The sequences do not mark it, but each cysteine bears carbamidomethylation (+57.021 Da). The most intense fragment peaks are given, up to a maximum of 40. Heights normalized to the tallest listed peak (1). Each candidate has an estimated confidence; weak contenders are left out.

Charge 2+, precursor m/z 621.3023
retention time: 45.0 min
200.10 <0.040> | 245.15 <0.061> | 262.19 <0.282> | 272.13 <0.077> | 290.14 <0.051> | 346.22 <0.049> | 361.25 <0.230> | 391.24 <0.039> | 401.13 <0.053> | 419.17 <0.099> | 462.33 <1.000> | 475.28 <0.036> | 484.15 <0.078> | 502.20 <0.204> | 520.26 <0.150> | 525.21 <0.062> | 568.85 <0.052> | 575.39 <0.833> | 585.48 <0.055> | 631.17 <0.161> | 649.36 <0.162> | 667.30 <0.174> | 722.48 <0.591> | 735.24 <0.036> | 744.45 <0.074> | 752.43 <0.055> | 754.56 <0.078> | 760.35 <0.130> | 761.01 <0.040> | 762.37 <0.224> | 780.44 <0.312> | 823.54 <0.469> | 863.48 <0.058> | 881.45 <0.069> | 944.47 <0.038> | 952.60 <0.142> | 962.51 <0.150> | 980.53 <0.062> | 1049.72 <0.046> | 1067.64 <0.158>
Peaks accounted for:
  361.25 y3
  462.33 y4
  575.39 y5
  722.48 y6
  823.54 y7
  952.60 y8
  1067.64 y9
  290.14 b3
  419.17 b4
  520.26 b5
  667.30 b6
  780.44 b7
  881.45 b8
  980.53 b9
  245.15 y2-NH3
  568.85 y10-H2O++
  272.13 b3-H2O
  401.13 b4-H2O
  502.20 b5-H2O
  649.36 b6-H2O
  762.37 b7-H2O
  863.48 b8-H2O
  962.51 b9-H2O
  391.24 a4
  752.43 a7
  262.19 y2 or a3
Matches: {"SSDETFITVSR": 0.99}
PTMs: none | Share of listed intensity explained: 86% | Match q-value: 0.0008 | Precursor neutral mass: 1240.590 Da

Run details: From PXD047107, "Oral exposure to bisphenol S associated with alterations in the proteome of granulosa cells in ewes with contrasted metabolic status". The sample material stems from Ovis aries. Sample details: strain: Ile-de-France; material: granulosa cells from preovulatory follicles; fraction: gel band 2. Protease for the digest: trypsin. Acquisition instrument: LTQ Orbitrap Velos. Fragments were measured at unit resolution, so match them within 0.5 m/z.